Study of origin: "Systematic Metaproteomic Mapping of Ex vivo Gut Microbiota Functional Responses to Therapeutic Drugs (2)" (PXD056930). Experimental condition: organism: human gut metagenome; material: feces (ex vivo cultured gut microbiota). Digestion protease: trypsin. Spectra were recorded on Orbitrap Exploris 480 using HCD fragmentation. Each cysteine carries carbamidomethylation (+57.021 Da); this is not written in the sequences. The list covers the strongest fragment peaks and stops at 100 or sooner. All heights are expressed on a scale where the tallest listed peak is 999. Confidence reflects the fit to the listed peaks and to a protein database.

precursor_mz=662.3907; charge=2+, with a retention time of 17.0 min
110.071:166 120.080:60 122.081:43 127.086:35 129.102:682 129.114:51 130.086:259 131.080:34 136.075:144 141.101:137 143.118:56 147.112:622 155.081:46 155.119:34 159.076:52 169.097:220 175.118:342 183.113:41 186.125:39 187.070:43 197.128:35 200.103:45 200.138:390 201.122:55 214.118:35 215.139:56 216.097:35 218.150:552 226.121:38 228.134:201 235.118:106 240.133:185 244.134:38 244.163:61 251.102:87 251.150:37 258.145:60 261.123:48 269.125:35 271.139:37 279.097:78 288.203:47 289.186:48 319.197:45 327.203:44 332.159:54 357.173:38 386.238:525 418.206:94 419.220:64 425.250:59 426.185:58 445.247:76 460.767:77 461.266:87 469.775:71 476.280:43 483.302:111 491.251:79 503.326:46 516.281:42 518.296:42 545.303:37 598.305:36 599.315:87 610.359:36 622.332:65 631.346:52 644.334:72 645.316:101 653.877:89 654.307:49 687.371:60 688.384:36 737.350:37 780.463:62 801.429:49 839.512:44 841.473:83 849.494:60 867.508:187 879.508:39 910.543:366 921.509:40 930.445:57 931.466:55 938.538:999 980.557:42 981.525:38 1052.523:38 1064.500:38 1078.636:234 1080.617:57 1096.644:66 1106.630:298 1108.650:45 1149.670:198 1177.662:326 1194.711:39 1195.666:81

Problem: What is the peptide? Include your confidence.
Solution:
* NIVRPISSAPAAK	99%

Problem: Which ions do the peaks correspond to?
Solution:
938.538	b9
129.102	y1-18
147.112	y1
218.150	y2
386.238	y4
200.138	a2
910.543	a9
1177.662	b12
1106.630	b11
130.086	y1-17
1078.636	y11-18
169.097	internal AP
228.134	b2
1149.670	a12
867.508	b8
240.133	internal APA
141.101	internal AP-28
483.302	b4
653.877	prec-17^2
461.266	b9-17^2
841.473	y9
460.767	b9-18^2
469.775	b9^2
1096.644	y11
780.463	b7
849.494	b8-18
425.250	b8-18^2
201.122	y2-17
159.076	internal SA
631.346	y7
129.114	immonium R
289.186	y3
327.203	b3
839.512	a8
980.557	y10-17
518.296	b10^2
921.509	b9-17
545.303	b11-17^2
131.080	internal SA-28

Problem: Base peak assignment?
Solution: The signal at m/z 938.538 corresponds to b9, namely the first 9 residues (NIVRPISSA), charge 1+.

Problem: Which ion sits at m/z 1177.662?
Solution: You are looking at b12 at m/z 1177.662, which corresponds to the first 12 residues (NIVRPISSAPAA), charge 1+.